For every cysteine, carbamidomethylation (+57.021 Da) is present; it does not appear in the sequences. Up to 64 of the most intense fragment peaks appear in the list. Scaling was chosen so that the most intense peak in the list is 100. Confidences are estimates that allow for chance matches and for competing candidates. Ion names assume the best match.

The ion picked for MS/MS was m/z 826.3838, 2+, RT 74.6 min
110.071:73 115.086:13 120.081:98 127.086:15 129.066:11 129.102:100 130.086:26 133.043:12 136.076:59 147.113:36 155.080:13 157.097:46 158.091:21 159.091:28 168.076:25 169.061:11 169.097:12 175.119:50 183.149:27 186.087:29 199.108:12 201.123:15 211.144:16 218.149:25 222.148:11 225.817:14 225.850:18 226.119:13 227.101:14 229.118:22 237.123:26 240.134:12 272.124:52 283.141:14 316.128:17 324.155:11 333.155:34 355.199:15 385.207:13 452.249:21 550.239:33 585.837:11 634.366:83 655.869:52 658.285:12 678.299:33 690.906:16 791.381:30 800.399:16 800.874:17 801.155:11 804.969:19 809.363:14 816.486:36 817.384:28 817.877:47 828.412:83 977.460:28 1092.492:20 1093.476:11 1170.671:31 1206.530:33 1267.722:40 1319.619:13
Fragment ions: 120.081 (Imm-F); 133.043 (Imm-C(cam)); 158.091 (a2); 159.091 (Imm-W); 168.076 (b2-H2O); 169.061 (b2-NH3); 175.119 (y1); 186.087 (b2); 316.128 (b3-NH3); 333.155 (b3); 550.239 (y4); 658.285 (b6-NH3); 678.299 (y5); 791.381 (y6); 817.384 (prec-H2O^2); 817.877 (prec-NH3^2); 977.460 (y7); 1092.492 (y8); 1206.530 (y9); 1319.619 (y10)
Ranking:
- QGFINDWLQSQCR (99%)
Molecular formula: C71H106N22O22S | Calculated monoisotopic mass: 1650.7573 Da | Share of listed intensity explained: 34% | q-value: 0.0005 | Precursor neutral mass: 1650.753 Da | Specificity: one end was not made by the enzyme

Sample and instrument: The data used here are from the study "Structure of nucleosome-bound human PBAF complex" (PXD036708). Sample species: Homo sapiens. PBAF (expressed in Expi293F cells) mixed 1:1 with acetylated nucleosome plus ADP-BeF3, cross-linked with DSS, acetone precipitated, reduced, alkylated, trypsin digested, C18 desalted; EASY-nLC, Q Exactive DDA, pLink2 analysis. Experimental condition: strain: Expi293F; material: purified recombinant PBAF complex bound to acetylated nucleosome; treatment: DSS cross-linking with ADP-BeF3. Enzyme used for proteolysis: trypsin. Spectra from Q Exactive, fragmentation method HCD.